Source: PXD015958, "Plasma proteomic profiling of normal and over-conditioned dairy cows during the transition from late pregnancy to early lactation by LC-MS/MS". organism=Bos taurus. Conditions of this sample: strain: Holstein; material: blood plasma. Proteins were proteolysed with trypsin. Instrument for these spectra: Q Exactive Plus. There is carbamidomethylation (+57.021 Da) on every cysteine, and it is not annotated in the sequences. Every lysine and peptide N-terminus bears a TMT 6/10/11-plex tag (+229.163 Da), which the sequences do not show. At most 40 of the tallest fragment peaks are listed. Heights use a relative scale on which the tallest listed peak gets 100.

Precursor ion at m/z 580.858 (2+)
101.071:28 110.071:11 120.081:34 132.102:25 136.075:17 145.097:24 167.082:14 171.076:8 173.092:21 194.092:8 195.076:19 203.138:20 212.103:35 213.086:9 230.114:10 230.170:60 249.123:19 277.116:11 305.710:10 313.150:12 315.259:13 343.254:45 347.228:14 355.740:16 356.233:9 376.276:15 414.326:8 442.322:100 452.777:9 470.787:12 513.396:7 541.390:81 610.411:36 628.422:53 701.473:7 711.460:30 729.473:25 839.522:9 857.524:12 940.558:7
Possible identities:
1. LVVSTQTAL [near certain, 99%]
Modifications: only the fixed ones | Calculated monoisotopic mass: 1159.7015 Da | Intensity explained: 73% | Cleavages seen: 8 of 8 | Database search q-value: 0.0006 | Protein's organism: Bos taurus | Observed mass: 1159.701 Da | Order taken from the database: none
Marked peaks:
442.32 b2
541.39 b3
230.17 tag ion
628.42 b4
343.25 b1
610.41 b4-H2O
212.10 internal-TQ-H2O
711.46 b5-H2O
101.07 imm Q
132.10 y1
729.47 b5
145.10 internal-TA-CO
173.09 internal-TA
203.14 y2
315.26 a1
857.52 b6
230.11 internal-TQ
839.52 b6-H2O
414.33 a2
940.56 b7-H2O
513.40 a3
701.47 a5